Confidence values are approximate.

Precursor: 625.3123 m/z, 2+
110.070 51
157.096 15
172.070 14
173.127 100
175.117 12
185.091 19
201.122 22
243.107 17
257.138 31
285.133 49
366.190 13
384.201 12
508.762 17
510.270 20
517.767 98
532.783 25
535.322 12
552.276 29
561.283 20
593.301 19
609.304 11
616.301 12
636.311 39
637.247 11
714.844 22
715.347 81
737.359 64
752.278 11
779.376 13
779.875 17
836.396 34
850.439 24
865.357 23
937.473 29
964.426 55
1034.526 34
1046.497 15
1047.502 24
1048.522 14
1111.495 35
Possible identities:
* GASPSLTGSVSMR (near certain)
Chemical formula: C50H88N16O19S
Precursor mass error: -2.5 ppm
Share of listed intensity explained: 33%
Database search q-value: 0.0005
Protein match: Uncharacterized protein (FGENESH: predicted gene_5.73, A0A0K3CDJ5)
Protein positions: 337-349
Precursor neutral mass: 1248.610 Da
Order not fixed by the main ion series: G1-A2, G8-M12
Ion assignments: 175.117 = y1, 508.762 = y10-H2O(2+), 517.767 = y10(2+), 552.276 = y11-H2O(2+), 561.283 = y11(2+), 616.301 = precursor-H2O(2+), 636.311 = y6, 737.359 = y7, 850.439 = y8, 937.473 = y9, 1034.526 = y10

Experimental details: The study covers Yarrowia lipolytica and Rhodotorula toruloides. Sample details: strain: IFO0880; material: cells; method: label-free data-dependent acquisition, Orbitrap Fusion Lumos. Protease used: trypsin. Fragmentation mode: HCD.